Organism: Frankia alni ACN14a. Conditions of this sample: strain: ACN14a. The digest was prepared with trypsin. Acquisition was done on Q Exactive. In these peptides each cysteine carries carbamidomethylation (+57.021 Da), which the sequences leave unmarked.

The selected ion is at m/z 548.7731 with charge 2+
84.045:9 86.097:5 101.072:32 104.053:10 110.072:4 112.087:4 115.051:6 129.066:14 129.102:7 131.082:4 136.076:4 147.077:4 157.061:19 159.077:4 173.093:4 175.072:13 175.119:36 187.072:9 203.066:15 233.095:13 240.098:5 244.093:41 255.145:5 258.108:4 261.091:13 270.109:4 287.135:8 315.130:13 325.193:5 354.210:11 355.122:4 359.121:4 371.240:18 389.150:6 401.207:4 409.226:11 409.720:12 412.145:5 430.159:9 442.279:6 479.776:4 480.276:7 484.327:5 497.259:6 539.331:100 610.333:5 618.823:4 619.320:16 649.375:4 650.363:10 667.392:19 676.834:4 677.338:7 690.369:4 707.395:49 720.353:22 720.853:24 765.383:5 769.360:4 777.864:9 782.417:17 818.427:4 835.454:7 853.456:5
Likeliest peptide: AGDADQPAPVR 0.99
Modified residues: none; Formula: C45H73N15O17; Share of listed intensity explained: 51%; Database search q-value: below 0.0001; From protein: Acetyltransferase (FRAAL2171, Q0RNR6); Location: 193-203; Observed mass: 1095.532 Da; Order taken from the database: A1-G2, P9-V10
Fragment ions:
- 539.331: y5+
- 244.093: b3+
- 175.119: y1+
- 101.072: a2+
- 667.392: y6+
- 371.240: y3+
- 782.417: y7+
- 129.066: b2+
- 315.130: b4+
- 354.210: y3-NH3+
- 650.363: y6-NH3+
- 187.072: DA internal
- 430.159: b5+
- 84.045: imm. Q-NH3
- 287.135: a4+
- 442.279: y4+
- 765.383: y7-NH3+
- 412.145: b5-H2O+
- 853.456: y8+
- 159.077: DA-CO internal
- 359.121: GDAD internal
- 112.087: imm. R-NH3